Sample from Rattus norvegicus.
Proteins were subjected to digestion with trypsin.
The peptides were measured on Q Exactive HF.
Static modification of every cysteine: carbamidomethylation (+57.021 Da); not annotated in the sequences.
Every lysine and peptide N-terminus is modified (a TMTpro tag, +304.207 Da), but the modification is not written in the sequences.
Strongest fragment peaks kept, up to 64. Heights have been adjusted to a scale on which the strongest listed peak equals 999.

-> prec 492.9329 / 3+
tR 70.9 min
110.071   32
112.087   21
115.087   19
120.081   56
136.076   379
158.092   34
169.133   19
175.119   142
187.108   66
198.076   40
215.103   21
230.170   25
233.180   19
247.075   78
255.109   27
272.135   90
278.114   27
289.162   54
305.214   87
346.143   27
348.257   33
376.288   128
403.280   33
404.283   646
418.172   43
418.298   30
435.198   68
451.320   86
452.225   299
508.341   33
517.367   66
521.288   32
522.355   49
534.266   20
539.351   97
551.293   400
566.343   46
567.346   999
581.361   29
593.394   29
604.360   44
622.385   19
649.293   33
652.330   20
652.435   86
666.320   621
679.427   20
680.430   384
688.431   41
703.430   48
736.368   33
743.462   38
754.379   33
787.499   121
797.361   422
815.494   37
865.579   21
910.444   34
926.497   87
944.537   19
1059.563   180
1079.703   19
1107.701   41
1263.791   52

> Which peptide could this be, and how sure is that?
1) VYIMDVYNR | very high

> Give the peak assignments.
b2 (567.346); b1 (404.283); y5 (666.320); y6 (797.361); y4 (551.293); b3 (680.430); Y immonium (136.076); y3 (452.225); y1 (175.119); a1 (376.288); a2 (539.351); y2-NH3 (272.135); whole tag (305.214); b5 (926.497); a3 (652.435); MD internal (247.075); y3-NH3 (435.198); DV-CO internal (187.108); y2 (289.162); y1-NH3 (158.092); y7 (910.444); y5-NH3 (649.293); YN internal (278.114); MDV internal (346.143); DV internal (215.103); R-NH3 immonium (112.087); y4-NH3 (534.266)

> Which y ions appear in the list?
y1, y2, y3, y4, y5, y6 and y7.